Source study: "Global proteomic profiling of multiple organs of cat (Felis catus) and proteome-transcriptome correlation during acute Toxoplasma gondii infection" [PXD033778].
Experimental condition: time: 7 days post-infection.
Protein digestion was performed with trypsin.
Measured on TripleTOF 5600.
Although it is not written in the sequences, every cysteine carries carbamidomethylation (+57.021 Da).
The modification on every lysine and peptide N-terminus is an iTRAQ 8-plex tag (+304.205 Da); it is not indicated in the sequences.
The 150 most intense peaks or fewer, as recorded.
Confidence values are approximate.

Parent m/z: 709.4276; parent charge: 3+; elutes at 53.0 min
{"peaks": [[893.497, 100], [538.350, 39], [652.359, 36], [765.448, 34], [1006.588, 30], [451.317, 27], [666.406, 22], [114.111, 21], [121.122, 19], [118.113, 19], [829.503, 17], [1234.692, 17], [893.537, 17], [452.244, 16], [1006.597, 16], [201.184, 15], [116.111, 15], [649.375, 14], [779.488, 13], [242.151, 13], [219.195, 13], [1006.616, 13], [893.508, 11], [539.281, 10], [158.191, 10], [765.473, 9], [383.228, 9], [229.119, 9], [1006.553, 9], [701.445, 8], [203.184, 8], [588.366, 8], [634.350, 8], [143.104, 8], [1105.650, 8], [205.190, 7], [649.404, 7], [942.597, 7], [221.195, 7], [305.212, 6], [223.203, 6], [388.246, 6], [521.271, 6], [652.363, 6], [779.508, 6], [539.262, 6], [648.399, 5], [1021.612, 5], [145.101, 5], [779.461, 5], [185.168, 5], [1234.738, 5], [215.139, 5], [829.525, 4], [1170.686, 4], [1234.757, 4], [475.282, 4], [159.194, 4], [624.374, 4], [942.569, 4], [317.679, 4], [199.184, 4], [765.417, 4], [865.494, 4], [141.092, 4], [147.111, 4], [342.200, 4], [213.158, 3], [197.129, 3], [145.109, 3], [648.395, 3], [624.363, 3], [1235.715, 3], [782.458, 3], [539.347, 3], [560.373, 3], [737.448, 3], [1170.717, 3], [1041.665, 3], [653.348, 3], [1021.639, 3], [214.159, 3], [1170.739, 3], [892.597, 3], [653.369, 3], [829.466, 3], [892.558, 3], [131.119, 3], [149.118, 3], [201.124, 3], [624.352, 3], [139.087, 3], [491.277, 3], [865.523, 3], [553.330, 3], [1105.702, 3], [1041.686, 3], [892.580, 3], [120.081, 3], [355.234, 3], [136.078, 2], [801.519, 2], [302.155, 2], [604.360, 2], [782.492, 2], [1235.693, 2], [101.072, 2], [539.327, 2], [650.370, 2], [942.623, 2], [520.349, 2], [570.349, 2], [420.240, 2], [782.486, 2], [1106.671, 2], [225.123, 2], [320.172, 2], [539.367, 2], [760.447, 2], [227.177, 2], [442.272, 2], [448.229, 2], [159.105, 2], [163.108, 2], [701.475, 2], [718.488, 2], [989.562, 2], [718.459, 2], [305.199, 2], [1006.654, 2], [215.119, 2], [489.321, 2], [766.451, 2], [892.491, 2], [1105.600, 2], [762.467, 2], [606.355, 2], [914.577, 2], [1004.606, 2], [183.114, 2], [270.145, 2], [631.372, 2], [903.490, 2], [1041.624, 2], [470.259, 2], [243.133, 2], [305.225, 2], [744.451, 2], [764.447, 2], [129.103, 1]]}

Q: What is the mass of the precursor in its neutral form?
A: First m/z − 1.00728, then × 3: 2125.261 Da.

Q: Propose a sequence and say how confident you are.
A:
1) M(ox)SLLQLVEILQSK - confident

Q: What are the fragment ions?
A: 101.07 = immonium Q, 114.11 = reporter ion, 116.11 = reporter ion, 118.11 = reporter ion, 121.12 = reporter ion, 305.21 = cleaved tag, 342.20 = internal-LVE, 355.23 = internal-LLQ, 451.32 = y1+, 452.24 = b1+, 470.26 = internal-QLVE, 475.28 = b2-CH4SO+, 521.27 = b2-H2O+, 538.35 = y2+, 539.28 = b2+, 588.37 = b3-CH4SO+, 624.37 = a3+, 634.35 = b3-H2O+, 648.40 = y3-H2O+, 649.38 = y3-NH3+, 652.36 = b3+, 653.37 = b3+ 13C, 666.41 = y3+, 701.45 = b4-CH4SO+, 737.45 = a4+, 762.47 = y4-NH3+, 765.45 = b4+, 766.45 = b4+ 13C, 779.49 = y4+, 829.50 = y12-NH3++, 892.58 = y5+, 893.51 = b5+, 942.60 = b6-CH4SO+, 989.56 = b6-NH3+, 1004.61 = y6-NH3+, 1006.59 = b6+, 1021.61 = y6+, 1041.67 = b7-CH4SO+, 1105.65 = b7+, 1234.69 = b8+, 1235.69 = b8+ 13C

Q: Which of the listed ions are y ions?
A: y1, y2, y3, y4, y5 and y6.